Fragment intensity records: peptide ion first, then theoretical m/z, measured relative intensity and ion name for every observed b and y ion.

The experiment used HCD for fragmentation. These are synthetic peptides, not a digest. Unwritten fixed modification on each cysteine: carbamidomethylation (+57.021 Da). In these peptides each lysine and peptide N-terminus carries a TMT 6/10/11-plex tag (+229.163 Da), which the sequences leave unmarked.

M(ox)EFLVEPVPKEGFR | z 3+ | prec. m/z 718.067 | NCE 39
175.119 38 y1
322.187 3 y2
377.206 6 b1
379.209 42 y3
481.785 55 y6++
506.248 11 b2
508.251 6 y4
531.319 4 y7++
579.845 100 y8++
644.367 14 y9++
653.317 18 b3
693.901 9 y10++
750.443 7 y11++
766.401 23 b4
822.975 2 b10++
823.977 7 y12++
865.469 10 b5
887.497 2 b11++
888.498 7 y13++
962.562 42 y6
989.542 2 b13++
994.512 11 b6
1061.630 4 y7
1158.683 31 y8
1287.726 10 y9
1386.794 5 y10
1499.878 2 y11

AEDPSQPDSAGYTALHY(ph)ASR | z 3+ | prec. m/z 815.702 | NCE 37
175.119 12 y1
262.151 5 y2
301.207 5 b1
333.188 7 y3
357.142 12 y5++
430.250 10 b2
499.726 7 y8++
545.277 100 b3
576.218 14 y4
609.769 5 y10++
642.330 5 b4
713.277 29 y5
729.362 26 b5
826.361 17 y6
857.420 55 b6
897.398 18 y7
998.445 24 y8
1069.500 9 b8
1161.509 6 y9
1218.530 17 y10
1289.567 9 y11
1376.599 8 y12
1491.626 5 y13
1588.679 8 y14

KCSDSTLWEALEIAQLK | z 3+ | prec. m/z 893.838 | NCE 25
376.276 40 y1
489.360 30 y2
617.418 40 y3
625.844 10 b7++
688.456 60 y4
718.884 10 b8++
783.405 30 b9++
801.540 30 y5
818.924 40 b10++
875.466 60 b11++
930.582 30 y6
939.987 100 b12++
996.529 80 b13++
1032.048 50 b14++
1043.666 10 y7
1096.077 40 b15++
1114.703 10 y8
1152.619 30 b16++